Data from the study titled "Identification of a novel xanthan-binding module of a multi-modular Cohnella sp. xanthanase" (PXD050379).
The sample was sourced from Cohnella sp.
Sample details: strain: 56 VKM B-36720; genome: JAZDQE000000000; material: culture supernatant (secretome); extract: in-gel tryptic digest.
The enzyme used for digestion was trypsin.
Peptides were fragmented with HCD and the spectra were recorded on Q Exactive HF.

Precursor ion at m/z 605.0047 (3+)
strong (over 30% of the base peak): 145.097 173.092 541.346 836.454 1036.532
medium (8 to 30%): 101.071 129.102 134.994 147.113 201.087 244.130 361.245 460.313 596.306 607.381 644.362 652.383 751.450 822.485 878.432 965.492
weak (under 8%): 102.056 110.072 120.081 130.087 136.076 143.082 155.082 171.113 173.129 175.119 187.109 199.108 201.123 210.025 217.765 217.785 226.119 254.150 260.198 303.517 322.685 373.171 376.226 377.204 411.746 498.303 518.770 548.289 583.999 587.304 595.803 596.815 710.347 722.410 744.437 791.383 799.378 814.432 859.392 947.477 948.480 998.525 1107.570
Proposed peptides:
  KGVNVPGVAISM(ox)PGLTEK | 50%
  KGVNVPGVAISM(ox)PGITEK | 50%
Precursor neutral mass: 1811.992 Da
Assigned peaks, assuming the first: {"102.056": "immonium E", "129.102": "y_1-H2O", "130.087": "y_1-NH3", "147.113": "y_1", "322.685": "y_6^2+", "376.226": "b_8^2+", "377.204": "y_3", "411.746": "b_9^2+", "498.303": "b_5", "644.362": "y_6", "652.383": "b_7", "751.450": "b_8", "814.432": "y_16^2+", "822.485": "b_9", "878.432": "y_8"}
Further peaks fit a co-eluting peptide: TAAENDFVTLK [z=2] - b_2 173.092, b_3 244.130, y_2 260.198, y_3 361.245, b_4 373.171, y_4 460.313, y_5 607.381, y_6 722.410, y_7 836.454, y_8 965.492, y_9 1036.532, y_10 1107.570